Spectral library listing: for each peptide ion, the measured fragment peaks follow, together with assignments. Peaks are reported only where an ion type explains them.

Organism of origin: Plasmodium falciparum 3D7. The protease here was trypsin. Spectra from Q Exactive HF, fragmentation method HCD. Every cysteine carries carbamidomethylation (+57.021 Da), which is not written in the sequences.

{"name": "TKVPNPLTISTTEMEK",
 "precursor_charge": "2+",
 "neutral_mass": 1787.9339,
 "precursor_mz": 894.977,
 "ions": [
  {"mz": 1559.7915, "intensity": 10, "assignment": "y14"},
  {"mz": 1460.7343, "intensity": 100, "assignment": "y13"},
  {"mz": 1363.6776, "intensity": 15, "assignment": "y12"},
  {"mz": 1249.6357, "intensity": 73, "assignment": "y11"},
  {"mz": 1231.6011, "intensity": 9, "assignment": "y11-H2O"},
  {"mz": 1039.4941, "intensity": 43, "assignment": "y9"},
  {"mz": 938.4560, "intensity": 27, "assignment": "y8"},
  {"mz": 825.3597, "intensity": 49, "assignment": "y7"},
  {"mz": 637.2828, "intensity": 11, "assignment": "y5"},
  {"mz": 625.3281, "intensity": 24, "assignment": "y11++"},
  {"mz": 618.3577, "intensity": 10, "assignment": "b12-H2O++"},
  {"mz": 616.3157, "intensity": 11, "assignment": "y11-H2O++"},
  {"mz": 329.2176, "intensity": 83, "assignment": "b3"},
  {"mz": 311.2084, "intensity": 28, "assignment": "b3-H2O"},
  {"mz": 230.1496, "intensity": 77, "assignment": "b2"},
  {"mz": 212.1392, "intensity": 11, "assignment": "b2-H2O"},
  {"mz": 212.1026, "intensity": 52, "assignment": "int PN"},
  {"mz": 184.1072, "intensity": 9, "assignment": "int PN-CO"},
  {"mz": 147.1125, "intensity": 15, "assignment": "y1"},
  {"mz": 130.0862, "intensity": 13, "assignment": "y1-NH3"},
  {"mz": 129.1022, "intensity": 53, "assignment": "y1-H2O"}
]}
Chance of being right: 99%

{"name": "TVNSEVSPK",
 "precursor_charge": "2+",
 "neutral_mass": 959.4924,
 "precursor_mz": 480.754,
 "ions": [
  {"mz": 760.3847, "intensity": 21, "assignment": "y7"},
  {"mz": 743.3620, "intensity": 5, "assignment": "y7-NH3"},
  {"mz": 646.3439, "intensity": 7, "assignment": "y6"},
  {"mz": 430.2697, "intensity": 5, "assignment": "y4"},
  {"mz": 331.1975, "intensity": 15, "assignment": "y3"},
  {"mz": 331.1271, "intensity": 6, "assignment": "int NSE"},
  {"mz": 244.1657, "intensity": 20, "assignment": "y2"},
  {"mz": 226.1557, "intensity": 5, "assignment": "y2-H2O"},
  {"mz": 202.0824, "intensity": 8, "assignment": "int NS"},
  {"mz": 201.1238, "intensity": 12, "assignment": "b2"},
  {"mz": 173.1288, "intensity": 100, "assignment": "a2"},
  {"mz": 147.1129, "intensity": 26, "assignment": "y1"},
  {"mz": 130.0866, "intensity": 13, "assignment": "y1-NH3"},
  {"mz": 129.1026, "intensity": 30, "assignment": "y1-H2O"},
  {"mz": 84.0814, "intensity": 31, "assignment": "imm K-NH3"},
  {"mz": 84.0451, "intensity": 5, "assignment": "imm E-H2O"},
  {"mz": 74.0607, "intensity": 9, "assignment": "a1"},
  {"mz": 72.0815, "intensity": 30, "assignment": "imm V"},
  {"mz": 70.0659, "intensity": 10, "assignment": "imm P"}
]}
Chance of being right: 99%

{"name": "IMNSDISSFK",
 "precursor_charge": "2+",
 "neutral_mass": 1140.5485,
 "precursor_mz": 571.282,
 "ions": [
  {"mz": 1028.4690, "intensity": 13, "assignment": "y9"},
  {"mz": 897.4287, "intensity": 31, "assignment": "y8"},
  {"mz": 783.3890, "intensity": 14, "assignment": "y7"},
  {"mz": 696.3557, "intensity": 6, "assignment": "y6"},
  {"mz": 581.3283, "intensity": 14, "assignment": "y5"},
  {"mz": 468.2451, "intensity": 25, "assignment": "y4"},
  {"mz": 381.2127, "intensity": 14, "assignment": "y3"},
  {"mz": 317.1077, "intensity": 10, "assignment": "int NSD"},
  {"mz": 294.1791, "intensity": 10, "assignment": "y2"},
  {"mz": 246.0901, "intensity": 9, "assignment": "int MN"},
  {"mz": 245.1312, "intensity": 11, "assignment": "b2"},
  {"mz": 217.1365, "intensity": 71, "assignment": "a2"},
  {"mz": 202.0820, "intensity": 11, "assignment": "int NS"},
  {"mz": 147.1125, "intensity": 16, "assignment": "y1"},
  {"mz": 130.0861, "intensity": 6, "assignment": "y1-NH3"},
  {"mz": 129.1021, "intensity": 18, "assignment": "y1-H2O"},
  {"mz": 120.0806, "intensity": 8, "assignment": "imm F"},
  {"mz": 104.0530, "intensity": 24, "assignment": "imm M"},
  {"mz": 87.0559, "intensity": 5, "assignment": "imm N"},
  {"mz": 86.0968, "intensity": 100, "assignment": "imm L/I"},
  {"mz": 84.0812, "intensity": 11, "assignment": "imm K-NH3"}
]}
Chance of being right: 99%